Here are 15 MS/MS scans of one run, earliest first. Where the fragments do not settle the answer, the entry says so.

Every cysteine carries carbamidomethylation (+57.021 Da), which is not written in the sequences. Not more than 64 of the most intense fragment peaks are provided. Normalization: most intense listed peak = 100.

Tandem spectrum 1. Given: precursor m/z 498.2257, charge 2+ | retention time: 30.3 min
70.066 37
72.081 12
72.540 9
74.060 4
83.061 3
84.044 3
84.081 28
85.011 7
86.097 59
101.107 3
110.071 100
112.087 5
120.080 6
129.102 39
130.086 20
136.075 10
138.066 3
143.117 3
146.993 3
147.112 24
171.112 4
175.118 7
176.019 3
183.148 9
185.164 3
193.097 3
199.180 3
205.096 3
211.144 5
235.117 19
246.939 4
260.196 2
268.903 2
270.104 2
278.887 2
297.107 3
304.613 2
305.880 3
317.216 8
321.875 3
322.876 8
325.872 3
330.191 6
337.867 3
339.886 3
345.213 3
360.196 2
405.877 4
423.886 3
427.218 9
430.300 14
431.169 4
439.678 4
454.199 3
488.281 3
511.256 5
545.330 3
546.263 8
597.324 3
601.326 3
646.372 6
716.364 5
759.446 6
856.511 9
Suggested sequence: unknown

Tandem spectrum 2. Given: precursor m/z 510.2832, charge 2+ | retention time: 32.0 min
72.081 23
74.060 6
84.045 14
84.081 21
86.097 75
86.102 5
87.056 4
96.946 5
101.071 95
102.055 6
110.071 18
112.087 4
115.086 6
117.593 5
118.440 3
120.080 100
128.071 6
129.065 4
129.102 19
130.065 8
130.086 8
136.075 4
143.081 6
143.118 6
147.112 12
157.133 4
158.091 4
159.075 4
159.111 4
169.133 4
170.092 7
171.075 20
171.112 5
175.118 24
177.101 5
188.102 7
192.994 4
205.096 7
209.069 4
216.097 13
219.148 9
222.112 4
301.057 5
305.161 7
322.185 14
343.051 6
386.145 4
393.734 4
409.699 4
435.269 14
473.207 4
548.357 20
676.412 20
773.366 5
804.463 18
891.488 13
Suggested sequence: unidentified

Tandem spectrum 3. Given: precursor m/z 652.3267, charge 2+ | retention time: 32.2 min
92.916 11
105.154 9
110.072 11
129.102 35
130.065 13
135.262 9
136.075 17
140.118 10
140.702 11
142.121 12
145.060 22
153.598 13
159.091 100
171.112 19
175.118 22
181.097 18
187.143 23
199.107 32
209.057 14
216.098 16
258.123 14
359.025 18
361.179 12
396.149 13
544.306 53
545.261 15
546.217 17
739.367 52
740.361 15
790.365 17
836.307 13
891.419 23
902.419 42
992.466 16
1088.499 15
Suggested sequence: none found

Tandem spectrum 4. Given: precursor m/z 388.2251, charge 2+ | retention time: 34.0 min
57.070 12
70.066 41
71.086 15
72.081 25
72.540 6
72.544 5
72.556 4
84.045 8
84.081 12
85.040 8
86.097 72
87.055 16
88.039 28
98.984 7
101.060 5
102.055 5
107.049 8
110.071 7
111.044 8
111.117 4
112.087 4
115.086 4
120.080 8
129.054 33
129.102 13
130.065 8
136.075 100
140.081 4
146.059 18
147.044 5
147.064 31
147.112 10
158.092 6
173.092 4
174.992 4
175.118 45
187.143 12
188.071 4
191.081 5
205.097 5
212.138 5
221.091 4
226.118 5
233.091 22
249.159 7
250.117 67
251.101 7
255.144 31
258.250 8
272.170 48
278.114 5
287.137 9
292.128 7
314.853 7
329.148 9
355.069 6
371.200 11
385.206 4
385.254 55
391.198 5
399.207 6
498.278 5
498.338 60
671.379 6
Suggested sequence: none found

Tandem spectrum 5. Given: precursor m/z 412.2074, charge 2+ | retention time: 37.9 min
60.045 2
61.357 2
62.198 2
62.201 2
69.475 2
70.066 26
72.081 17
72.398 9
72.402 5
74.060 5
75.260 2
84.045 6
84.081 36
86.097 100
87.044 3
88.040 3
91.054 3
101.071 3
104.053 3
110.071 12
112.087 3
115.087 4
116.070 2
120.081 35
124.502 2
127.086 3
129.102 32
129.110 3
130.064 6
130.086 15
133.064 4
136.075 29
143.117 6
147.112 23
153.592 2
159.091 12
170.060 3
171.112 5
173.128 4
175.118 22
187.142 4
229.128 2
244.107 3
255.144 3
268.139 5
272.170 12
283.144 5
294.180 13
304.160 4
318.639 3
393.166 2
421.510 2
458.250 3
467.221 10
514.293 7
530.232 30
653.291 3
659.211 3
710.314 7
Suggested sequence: no confident match

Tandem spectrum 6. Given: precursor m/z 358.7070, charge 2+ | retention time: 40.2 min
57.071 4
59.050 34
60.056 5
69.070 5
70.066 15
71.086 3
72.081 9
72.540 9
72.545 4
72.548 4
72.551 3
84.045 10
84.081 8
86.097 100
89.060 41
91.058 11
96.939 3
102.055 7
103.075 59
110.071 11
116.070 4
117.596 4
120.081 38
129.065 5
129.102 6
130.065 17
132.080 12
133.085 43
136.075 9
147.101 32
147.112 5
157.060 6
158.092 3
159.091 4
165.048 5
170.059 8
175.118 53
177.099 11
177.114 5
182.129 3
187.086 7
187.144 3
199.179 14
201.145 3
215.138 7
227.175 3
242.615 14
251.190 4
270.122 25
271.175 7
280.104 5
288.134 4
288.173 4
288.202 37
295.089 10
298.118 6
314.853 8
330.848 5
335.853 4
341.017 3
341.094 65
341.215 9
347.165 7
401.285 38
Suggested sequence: no confident match

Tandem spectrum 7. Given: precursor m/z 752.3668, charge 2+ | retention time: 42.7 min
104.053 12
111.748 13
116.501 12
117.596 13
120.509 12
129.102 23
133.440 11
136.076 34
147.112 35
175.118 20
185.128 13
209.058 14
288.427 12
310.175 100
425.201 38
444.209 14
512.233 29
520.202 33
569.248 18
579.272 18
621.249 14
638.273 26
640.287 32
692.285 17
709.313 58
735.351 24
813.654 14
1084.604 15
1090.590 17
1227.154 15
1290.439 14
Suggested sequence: unidentified

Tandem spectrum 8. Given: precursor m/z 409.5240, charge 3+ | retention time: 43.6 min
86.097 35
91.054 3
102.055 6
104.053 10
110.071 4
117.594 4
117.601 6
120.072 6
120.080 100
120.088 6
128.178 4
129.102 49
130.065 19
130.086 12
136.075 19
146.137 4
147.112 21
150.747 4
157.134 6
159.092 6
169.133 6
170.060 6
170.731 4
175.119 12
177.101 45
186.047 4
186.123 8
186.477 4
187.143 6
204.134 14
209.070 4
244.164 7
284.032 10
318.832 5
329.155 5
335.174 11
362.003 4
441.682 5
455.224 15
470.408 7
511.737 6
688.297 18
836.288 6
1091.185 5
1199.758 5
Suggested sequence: unassigned

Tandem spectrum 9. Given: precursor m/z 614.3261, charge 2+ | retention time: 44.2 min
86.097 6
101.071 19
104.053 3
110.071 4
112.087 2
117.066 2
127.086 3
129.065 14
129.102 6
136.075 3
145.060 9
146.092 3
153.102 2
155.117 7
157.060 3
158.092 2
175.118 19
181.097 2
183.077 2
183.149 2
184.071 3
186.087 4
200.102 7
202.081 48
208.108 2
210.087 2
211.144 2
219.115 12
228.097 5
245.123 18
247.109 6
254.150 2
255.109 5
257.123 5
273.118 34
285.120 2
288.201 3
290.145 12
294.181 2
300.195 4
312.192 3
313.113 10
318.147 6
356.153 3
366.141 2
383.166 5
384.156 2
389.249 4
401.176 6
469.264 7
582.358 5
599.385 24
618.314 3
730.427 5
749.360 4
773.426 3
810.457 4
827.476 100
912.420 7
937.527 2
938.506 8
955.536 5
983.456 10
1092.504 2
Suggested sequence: unknown

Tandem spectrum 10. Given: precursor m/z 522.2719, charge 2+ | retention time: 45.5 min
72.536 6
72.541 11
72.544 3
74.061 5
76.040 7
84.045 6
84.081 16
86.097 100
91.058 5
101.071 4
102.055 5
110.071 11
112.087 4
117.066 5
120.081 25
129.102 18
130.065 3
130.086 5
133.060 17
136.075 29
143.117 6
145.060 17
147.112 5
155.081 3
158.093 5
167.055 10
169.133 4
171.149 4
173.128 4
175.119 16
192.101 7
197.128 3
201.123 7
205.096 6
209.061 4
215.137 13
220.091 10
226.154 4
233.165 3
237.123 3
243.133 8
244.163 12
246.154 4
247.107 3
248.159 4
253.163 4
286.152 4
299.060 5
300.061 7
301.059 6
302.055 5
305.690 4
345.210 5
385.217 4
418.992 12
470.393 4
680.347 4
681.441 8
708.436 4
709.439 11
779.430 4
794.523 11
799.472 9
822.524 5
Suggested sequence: no confident match

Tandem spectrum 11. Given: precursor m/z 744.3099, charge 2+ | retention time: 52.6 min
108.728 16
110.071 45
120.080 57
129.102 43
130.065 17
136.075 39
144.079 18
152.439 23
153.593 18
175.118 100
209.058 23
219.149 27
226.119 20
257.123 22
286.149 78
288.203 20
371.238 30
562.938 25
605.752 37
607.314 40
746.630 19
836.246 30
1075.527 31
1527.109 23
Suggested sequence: no confident match

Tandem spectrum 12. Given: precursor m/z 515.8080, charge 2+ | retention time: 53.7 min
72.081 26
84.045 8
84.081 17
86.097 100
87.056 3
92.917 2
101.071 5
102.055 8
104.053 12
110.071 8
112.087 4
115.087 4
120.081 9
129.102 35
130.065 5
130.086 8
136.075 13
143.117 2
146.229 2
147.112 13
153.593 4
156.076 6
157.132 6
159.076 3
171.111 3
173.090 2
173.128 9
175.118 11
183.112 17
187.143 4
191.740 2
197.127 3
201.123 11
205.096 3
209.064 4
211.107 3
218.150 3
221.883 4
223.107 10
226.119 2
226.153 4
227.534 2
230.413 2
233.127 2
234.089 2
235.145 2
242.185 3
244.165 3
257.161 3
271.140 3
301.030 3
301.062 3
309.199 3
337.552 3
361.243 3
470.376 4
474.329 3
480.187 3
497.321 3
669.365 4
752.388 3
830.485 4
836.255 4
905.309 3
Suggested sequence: ISADGIITIK [fair, 70%]; alternatively another sequence or form [speculative, 30%]
Peak annotations:
- imm(K-NH3), 84.08
- imm(L/I), 86.10
- y1-H2O, 129.10
- y1-NH3, 130.09
- y1, 147.11
- a2, 173.13
- b2-H2O, 183.11
- b2, 201.12
- y2-H2O, 242.19
- a3, 244.17
- y3, 361.24
- y4, 474.33

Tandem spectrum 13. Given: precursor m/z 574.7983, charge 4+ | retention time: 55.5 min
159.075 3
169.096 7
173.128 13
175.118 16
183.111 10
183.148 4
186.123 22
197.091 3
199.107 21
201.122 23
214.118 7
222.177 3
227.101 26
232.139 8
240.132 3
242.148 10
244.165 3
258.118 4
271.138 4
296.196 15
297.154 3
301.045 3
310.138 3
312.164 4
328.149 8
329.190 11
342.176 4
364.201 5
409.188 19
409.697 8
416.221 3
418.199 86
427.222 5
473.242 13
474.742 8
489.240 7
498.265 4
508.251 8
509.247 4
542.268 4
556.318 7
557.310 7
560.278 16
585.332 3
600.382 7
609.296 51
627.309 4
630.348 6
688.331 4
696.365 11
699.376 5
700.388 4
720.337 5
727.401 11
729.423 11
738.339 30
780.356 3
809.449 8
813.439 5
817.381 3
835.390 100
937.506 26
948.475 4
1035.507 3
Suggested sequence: RIVESLDPDKYPPSPLAGEGR [speculative, 35%]; alternatively another sequence or form [fair, 65%]
Peak annotations:
- y1, 175.12
- y2, 232.14
- y4, 418.20
- y5, 489.24
- b5, 585.33
- y7, 699.38
- b7, 813.44

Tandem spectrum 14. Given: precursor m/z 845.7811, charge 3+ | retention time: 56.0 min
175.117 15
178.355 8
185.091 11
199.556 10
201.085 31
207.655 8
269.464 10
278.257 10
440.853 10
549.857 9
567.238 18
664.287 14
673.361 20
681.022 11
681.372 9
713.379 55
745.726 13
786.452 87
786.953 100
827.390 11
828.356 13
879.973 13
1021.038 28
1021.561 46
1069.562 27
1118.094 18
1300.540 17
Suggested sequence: unknown

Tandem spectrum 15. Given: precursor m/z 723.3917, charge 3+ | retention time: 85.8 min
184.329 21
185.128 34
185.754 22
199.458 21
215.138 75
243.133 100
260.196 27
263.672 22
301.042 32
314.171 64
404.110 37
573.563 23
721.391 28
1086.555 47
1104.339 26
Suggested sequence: LEAIVGELEKGDLPLDESLK [tentative, 60%]; alternatively another sequence or form [tentative, 40%]
Peak annotations:
- internal-AI, 185.13
- a2, 215.14
- b2, 243.13
- y2, 260.20
- b3, 314.17
- y10, 1086.56

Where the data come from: Sample source (organism): Nitrospira moscoviensis. Deep discovery proteomics of the nitrite-oxidizing bacterium Nitrospira moscoviensis grown on nitrite in a membrane bioreactor, to confirm expression of a genome-scale metabolic model. A soluble/whole-cell protein digest was split into 8 high pH reversed-phase fractions, and a membrane protein fraction was digested with five protease schemes; each was injected in duplicate. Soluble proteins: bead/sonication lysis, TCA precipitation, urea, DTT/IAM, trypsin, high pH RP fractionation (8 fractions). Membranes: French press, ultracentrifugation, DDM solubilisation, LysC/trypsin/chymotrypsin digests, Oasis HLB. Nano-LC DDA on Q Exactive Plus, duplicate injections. Experimental condition: run type: fraction series; strain: M-1; genome: NZ_CP011801.1; material: cells; medium: NOB mineral salts medium with nitrite; setting: membrane bioreactor, steady state; extract: soluble protein fraction, high pH reversed-phase fractionated; fraction: high pH fraction 4. Protein cleavage by trypsin.